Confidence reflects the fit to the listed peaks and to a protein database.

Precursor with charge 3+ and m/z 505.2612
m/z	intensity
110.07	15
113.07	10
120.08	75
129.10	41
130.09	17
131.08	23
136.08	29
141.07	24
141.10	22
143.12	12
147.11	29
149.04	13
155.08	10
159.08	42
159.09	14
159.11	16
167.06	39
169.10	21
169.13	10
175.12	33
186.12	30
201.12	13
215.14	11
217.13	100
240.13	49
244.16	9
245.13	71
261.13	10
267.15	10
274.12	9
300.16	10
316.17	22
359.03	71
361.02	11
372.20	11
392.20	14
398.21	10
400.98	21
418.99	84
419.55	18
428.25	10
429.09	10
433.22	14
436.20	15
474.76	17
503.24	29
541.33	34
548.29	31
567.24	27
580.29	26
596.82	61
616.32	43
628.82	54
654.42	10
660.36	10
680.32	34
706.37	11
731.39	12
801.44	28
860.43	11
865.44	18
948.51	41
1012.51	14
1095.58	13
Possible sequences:
1. ASVPFFK(cam)LMNM(ox)R (fairly confident)
Precursor mass error: +2.4 ppm
Explained intensity: 45%
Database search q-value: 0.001
Source protein: short-chain-enoyl-CoA hydratase (crt, C7G753)
Observed mass: 1512.762 Da
Order not shown by the fragments: A1-S2
Fragment matches: 120.08: imm F | 131.08: a2 | 141.07: b2-H2O | 159.08: b2 | 175.12: y1 | 240.13: b3-H2O | 372.20: y3-CH4SO | 392.20: PFF internal | 419.55: y9(3+) | 433.22: y6(2+) | 436.20: y3 | 503.24: y4-CH4SO | 548.29: y8-CH4SO(2+) | 567.24: y4 | 580.29: y8(2+) | 596.82: b10(2+) | 616.32: y5-CH4SO | 628.82: y9(2+) | 680.32: y5 | 801.44: y6-CH4SO | 865.44: y6 | 948.51: y7-CH4SO | 1012.51: y7 | 1095.58: y8-CH4SO

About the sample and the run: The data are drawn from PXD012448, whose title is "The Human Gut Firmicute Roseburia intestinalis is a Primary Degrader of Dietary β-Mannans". The sample analysed here came from Roseburia intestinalis L1-82. Recorded for this sample: strain: L1-82; genome: PRJNA30005; medium: YCFA with 0.5% glucose; time: mid-exponential phase. The proteins were cleaved with trypsin. Instrument used: Q Exactive. Fragmentation used: HCD.